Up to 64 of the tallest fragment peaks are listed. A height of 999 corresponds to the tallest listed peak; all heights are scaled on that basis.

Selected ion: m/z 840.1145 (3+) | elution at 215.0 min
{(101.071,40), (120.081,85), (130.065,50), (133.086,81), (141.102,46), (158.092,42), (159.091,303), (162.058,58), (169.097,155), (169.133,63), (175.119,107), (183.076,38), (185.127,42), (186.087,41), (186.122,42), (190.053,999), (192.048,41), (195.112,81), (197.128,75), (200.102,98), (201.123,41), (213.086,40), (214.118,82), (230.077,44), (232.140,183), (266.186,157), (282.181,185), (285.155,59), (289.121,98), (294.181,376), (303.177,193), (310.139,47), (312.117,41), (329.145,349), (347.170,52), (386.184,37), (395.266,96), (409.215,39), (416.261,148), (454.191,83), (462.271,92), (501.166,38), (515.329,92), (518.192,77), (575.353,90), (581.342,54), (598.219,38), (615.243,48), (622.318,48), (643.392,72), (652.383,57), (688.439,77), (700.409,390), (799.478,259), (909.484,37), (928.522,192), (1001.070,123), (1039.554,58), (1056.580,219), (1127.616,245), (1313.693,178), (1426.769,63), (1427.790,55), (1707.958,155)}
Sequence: [Acetyl]-M[Oxidation]VNDPPVPALLWAQEVGQVLAGR, 0.99
Elemental formula: C113H180N30O33S | Calculated mass: 2517.3050 Da | Precursor error: +6.6 ppm | Backbone bonds with an ion: 18 of 22 | Protein's organism: Homo sapiens | Neutral mass: 2517.322 Da | Stretches of unproven order: N3-D4, P6-V7, P8-L10
Peak annotations: 101.071 immonium Q, 141.102 int. PA-28, 158.092 y1-17, 159.091 immonium W, 162.058 a1, 169.097 int. PA, 169.133 int. PV-28, 175.119 y1, 185.127 int. AL, 186.087 int. GQ, 186.122 int. VN-28, 190.053 b1, 195.112 int. PP, 197.128 int. PV, 200.102 int. AQ, 213.086 int. DP, 214.118 int. VN, 230.077 int. ND, 232.140 y2, 282.181 int. PAL, 285.155 int. VGQ, 289.121 b2, 294.181 int. PPV, 303.177 y3, 310.139 int. DPP, 329.145 int. VND, 386.184 int. WAQ, 395.266 int. PALL, 416.261 y4, 454.191 b4-64, 462.271 int. PPVPA, 501.166 b4-17, 515.329 y5, 518.192 b4, 575.353 int. PPVPAL, 581.342 int. PALLW, 598.219 b5-17, 615.243 b5, 643.392 y6, 652.383 int. PALLWA, 700.409 y7, 799.478 y8, 928.522 y9, 1001.070 y19(2+), 1039.554 y10-17, 1056.580 y10, 1127.616 y11, 1313.693 y12, 1426.769 y13, 1707.958 y16

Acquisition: Sample origin: Homo sapiens. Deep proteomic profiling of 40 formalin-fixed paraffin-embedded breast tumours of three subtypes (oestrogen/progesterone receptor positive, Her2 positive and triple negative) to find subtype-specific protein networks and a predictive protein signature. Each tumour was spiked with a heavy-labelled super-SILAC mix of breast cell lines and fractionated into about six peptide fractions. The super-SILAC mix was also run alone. Sample conditions: material: breast tumour tissue (FFPE) spiked with super-SILAC mix. The protease here was trypsin. Fragment ions were generated by HCD.